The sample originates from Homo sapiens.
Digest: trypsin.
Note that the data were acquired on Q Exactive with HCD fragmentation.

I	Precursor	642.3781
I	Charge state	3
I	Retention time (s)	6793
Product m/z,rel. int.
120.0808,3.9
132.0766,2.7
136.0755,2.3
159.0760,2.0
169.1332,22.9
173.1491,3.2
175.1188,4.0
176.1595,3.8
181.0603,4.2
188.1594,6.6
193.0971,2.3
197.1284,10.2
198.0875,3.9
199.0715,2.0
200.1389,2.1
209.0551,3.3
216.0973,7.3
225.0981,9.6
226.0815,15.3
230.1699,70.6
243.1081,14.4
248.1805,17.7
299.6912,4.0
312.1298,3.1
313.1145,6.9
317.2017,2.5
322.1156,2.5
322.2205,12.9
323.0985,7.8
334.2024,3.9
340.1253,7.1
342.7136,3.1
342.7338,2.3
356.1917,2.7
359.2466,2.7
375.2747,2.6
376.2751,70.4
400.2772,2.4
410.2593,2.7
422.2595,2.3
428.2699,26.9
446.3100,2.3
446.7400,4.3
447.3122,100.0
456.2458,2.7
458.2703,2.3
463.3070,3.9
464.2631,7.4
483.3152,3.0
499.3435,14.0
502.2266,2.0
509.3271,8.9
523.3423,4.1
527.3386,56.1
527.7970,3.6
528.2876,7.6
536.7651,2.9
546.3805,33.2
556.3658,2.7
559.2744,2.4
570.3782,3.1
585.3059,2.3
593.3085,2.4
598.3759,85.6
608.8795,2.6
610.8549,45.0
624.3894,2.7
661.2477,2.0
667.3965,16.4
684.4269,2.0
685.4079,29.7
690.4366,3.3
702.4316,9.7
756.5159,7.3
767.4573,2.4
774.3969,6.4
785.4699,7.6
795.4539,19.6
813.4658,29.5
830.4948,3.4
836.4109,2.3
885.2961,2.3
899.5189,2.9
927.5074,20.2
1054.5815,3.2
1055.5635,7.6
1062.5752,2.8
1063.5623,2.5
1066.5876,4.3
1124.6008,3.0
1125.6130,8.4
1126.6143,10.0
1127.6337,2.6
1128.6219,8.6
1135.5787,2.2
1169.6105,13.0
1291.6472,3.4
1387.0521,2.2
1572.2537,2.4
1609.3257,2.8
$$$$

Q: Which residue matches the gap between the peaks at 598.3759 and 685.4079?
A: Delta = 87.0320; match: serine (S) (residue mass 87.0320).

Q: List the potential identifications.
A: [+229.1629]-PTVASQNQNLPVAK[+229.1629] (confidence 99%)

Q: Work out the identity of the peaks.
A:
376.2751,y1
447.3122,y2
546.3805,y3
322.2205,y4(2+)
756.5159,y5
428.2699,b2
527.3386,b3
598.3759,b4
685.4079,b5
813.4658,b6
927.5074,b7
1055.5635,b8
1169.6105,b9
359.2466,y1-NH3
410.2593,b2-H2O
509.3271,b3-H2O
667.3965,b5-H2O
795.4539,b6-H2O
400.2772,a2
499.3435,a3
570.3782,a4
785.4699,a6
899.5189,a7
159.0760,int AS
169.1332,int PV-CO
197.1284,int PV
198.0875,int SQ-H2O
216.0973,int SQ
243.1081,int QN
356.1917,int QNL
230.1699,whole tag

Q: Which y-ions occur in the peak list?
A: y1, y2, y3, y4 and y5.